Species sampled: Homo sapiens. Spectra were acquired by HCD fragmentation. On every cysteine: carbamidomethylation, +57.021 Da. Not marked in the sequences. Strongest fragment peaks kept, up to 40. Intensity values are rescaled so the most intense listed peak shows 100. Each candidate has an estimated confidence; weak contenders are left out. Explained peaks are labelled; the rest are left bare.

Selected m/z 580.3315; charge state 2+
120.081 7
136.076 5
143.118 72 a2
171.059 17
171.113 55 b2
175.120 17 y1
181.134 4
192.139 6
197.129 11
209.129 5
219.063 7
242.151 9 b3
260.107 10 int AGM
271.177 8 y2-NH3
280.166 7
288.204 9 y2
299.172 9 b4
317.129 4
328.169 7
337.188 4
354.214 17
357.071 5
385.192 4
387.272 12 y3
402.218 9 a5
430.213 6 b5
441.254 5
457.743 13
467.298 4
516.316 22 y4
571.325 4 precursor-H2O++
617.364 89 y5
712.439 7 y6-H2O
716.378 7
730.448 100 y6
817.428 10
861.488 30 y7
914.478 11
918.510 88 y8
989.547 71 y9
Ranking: {"GLAGMLTEVLR": "99%"}
Theoretical neutral mass: 1158.6431 Da
Share of listed intensity explained: 80%
From protein: Intraflagellar transport protein 70B (IFT70B, Q8N4P2)
Location: 381-391
Protein's organism: Homo sapiens
Order taken from the database: G1-L2